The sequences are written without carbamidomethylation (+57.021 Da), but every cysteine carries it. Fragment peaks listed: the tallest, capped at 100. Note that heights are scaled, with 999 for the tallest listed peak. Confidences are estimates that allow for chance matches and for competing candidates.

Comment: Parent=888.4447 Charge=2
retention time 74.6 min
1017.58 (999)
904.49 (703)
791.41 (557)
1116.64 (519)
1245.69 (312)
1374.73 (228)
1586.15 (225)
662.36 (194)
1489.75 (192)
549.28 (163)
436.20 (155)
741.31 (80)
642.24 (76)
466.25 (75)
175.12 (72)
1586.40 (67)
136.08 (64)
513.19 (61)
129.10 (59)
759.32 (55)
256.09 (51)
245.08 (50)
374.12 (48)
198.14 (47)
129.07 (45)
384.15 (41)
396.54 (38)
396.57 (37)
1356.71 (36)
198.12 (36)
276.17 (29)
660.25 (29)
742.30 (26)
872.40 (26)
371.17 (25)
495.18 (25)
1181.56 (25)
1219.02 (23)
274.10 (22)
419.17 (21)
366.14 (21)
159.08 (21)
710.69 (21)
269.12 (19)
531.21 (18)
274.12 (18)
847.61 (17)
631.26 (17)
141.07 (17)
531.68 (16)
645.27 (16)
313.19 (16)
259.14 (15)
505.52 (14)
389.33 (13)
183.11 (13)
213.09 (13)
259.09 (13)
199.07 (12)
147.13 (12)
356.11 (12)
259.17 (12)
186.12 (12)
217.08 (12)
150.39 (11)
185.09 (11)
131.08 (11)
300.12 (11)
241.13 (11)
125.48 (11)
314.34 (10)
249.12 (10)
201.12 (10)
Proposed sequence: GAGTDEEVLIEILCTR (confident)
Precursor mass error: -1.3 ppm; Share of listed intensity explained: 82%; Cleavages seen: 13 of 15; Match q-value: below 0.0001; Organism: Schistosoma mansoni; Precursor neutral mass: 1774.875 Da
Peak labels:
- 1017.58: y(8)
- 904.49: y(7)
- 791.41: y(6)
- 1116.64: y(9)
- 1245.69: y(10)
- 1374.73: y(11)
- 662.36: y(5)
- 1489.75: y(12)
- 549.28: y(4)
- 436.20: y(3)
- 741.31: b(8)-H2O
- 642.24: b(7)-H2O
- 175.12: y(1)
- 513.19: b(6)-H2O
- 759.32: b(8)
- 256.09: int. GTD-H2O
- 245.08: int. DE
- 374.12: int. DEE
- 129.07: b(2)
- 384.15: b(5)-H2O
- 276.17: y(2)
- 660.25: b(7)
- 872.40: b(9)
- 274.10: int. GTD
- 419.17: y(3)-NH3
- 159.08: int. GT
- 269.12: b(4)-H2O
- 531.21: b(6)
- 274.12: int. LC
- 141.07: int. GT-H2O
- 259.14: y(2)-NH3
- 259.09: int. EE
- 199.07: int. TD-H2O
- 356.11: int. DEE-H2O
- 217.08: int. TD
- 131.08: int. GT-CO

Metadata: Taxon: Schistosoma mansoni. Sample details: material: esophageal fragment; time: adult, 45 days after mouse infection. Protein digestion was performed with trypsin.